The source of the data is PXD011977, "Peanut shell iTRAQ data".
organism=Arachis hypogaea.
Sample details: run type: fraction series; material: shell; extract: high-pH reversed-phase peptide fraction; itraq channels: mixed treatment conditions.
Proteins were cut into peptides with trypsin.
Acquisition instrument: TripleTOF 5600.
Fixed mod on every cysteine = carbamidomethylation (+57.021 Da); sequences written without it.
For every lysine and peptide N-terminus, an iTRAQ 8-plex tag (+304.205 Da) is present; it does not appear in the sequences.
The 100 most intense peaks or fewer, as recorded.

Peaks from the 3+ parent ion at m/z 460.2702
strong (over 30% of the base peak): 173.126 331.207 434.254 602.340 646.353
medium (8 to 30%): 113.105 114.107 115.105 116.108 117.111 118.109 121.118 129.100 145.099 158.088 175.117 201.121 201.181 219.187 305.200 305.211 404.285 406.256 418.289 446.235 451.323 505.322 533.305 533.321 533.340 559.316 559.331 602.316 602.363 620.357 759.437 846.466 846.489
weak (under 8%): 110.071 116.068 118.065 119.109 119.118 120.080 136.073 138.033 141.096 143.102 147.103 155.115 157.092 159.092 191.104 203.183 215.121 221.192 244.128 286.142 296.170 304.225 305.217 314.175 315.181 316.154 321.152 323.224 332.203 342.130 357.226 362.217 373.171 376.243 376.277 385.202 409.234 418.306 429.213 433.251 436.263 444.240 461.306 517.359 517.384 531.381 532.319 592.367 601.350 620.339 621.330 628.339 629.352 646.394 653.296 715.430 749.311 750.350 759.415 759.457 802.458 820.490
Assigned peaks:
175.117	y1
331.207	y3
446.235	y4
559.316	y5
646.353	y6
759.437	y7
846.466	y8
434.254	b1
533.321	b2
620.357	b3
429.213	y4-NH3
628.339	y6-H2O
602.340	b3-H2O
715.430	b4-H2O
802.458	b5-H2O
406.256	a1
505.322	a2
592.367	a3
173.126	internal SI-CO
201.121	internal SI
373.171	internal SLDG
305.211	whole tag
113.105	reporter ion
114.107	reporter ion
115.105	reporter ion
116.108	reporter ion
117.111	reporter ion
118.109	reporter ion
119.109	reporter ion
119.118	reporter ion
121.118	reporter ion
Candidates, best first: {"EVSISLDGVR": "confident"}
Modified residues: only the fixed ones
Molecular formula: C52[13C]7H103N16[15N]O20
Calculated monoisotopic mass: 1377.7770 Da
Precursor error: +8.5 ppm
Share of listed intensity explained: 61%
Backbone bonds with an ion: 8 of 9
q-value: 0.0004
Order not fixed by the main ion series: G8-V9